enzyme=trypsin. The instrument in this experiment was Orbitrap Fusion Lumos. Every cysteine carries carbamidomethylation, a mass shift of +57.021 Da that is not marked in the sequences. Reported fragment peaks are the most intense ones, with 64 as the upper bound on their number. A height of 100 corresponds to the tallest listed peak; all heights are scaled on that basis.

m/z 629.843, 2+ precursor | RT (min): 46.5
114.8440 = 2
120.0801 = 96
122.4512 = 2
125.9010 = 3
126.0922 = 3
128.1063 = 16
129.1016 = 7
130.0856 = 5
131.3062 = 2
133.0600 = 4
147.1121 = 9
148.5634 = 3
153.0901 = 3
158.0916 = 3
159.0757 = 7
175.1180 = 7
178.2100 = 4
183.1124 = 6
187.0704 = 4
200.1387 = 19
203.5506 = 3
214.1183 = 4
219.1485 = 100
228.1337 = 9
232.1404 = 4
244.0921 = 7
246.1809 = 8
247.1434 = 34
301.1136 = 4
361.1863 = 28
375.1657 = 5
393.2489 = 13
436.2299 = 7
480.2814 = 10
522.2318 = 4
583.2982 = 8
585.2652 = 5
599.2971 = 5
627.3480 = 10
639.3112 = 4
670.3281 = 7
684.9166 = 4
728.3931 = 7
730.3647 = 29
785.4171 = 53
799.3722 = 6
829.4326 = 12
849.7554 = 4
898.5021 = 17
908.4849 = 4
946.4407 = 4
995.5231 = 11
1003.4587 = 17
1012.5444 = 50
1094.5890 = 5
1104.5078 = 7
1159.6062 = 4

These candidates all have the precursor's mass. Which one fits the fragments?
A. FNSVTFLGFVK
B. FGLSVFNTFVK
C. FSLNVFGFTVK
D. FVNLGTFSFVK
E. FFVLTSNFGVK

D, that is, FVNLGTFSFVK.

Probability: 99%
Peak assignments: 120.0801 is immonium F, 129.1016 is y1-H2O+, 130.0856 is y1-NH3+, 147.1121 is y1+, 159.0757 is int. GT, 200.1387 is int. NL-CO, 214.1183 is int. VN, 219.1485 is a2+, 228.1337 is int. NL, 246.1809 is y2+, 247.1434 is b2+, 361.1863 is b3+, 393.2489 is y3+, 480.2814 is y4+, 627.3480 is y5+, 728.3931 is y6+, 785.4171 is y7+, 898.5021 is y8+, 995.5231 is y9-NH3+, 1012.5444 is y9+, 1094.5890 is y10-NH3+